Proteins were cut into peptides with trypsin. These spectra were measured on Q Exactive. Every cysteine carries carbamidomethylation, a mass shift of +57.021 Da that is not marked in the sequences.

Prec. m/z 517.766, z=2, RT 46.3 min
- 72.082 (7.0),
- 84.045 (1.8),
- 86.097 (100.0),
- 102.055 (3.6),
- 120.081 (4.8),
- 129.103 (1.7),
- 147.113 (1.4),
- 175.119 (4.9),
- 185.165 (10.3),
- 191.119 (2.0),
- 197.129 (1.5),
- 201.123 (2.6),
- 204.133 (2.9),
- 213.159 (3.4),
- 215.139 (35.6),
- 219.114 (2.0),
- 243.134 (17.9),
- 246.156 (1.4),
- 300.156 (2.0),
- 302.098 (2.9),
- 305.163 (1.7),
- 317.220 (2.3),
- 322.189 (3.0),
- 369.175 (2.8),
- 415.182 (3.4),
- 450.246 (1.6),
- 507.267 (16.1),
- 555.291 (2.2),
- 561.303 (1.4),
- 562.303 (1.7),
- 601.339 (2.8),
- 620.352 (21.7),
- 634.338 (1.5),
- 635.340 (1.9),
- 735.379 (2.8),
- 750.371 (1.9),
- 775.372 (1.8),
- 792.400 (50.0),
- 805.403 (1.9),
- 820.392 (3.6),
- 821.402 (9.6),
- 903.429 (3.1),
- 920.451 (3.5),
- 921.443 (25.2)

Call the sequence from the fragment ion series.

With a charge of 2+, the precursor at m/z 517.766 amounts to 1033.517 Da as a neutral molecule.

y ions read from the C-terminal end; the starting point is water plus a proton (19.018):
y1 175.119: +156.101 = R
y2 322.189: +147.070 = F
y3 450.246: +128.057 = Q
y4 507.267: +57.021 = G
y5 620.352: +113.085 = L/I
y6 735.379: +115.027 = D
y7 792.400: +57.021 = G
y8 921.443: +129.043 = E
Spacing between the final y ion and MH+: 113.08 = L/I

b series, N-terminal end first, starting from the mass of a proton (1.007):
b2 243.134: +242.127 = possibly E + L/I, or K + N (order not shown)
b3 300.156: +57.022 = G
b4 415.182: +115.026 = D

The match is the peptide IEGDIGQFR. Its calculated mass is 1033.519 Da. Note that the steps do not separate L from I.

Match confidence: 99%
Ion assignments: 86.10: Imm-L/I | 792.40: y7 | 215.14: a2 | 921.44: y8 | 620.35: y5 | 243.13: b2 | 507.27: y4 | 175.12: y1 | 120.08: Imm-F | 102.06: Imm-E | 415.18: b4 | 903.43: y8-18 | 322.19: y2 | 302.10: internal-EGD | 735.38: y6 | 300.16: b3 | 84.05: Imm-E-18 | 775.37: y7-17 | 305.16: y2-17 | 450.25: y3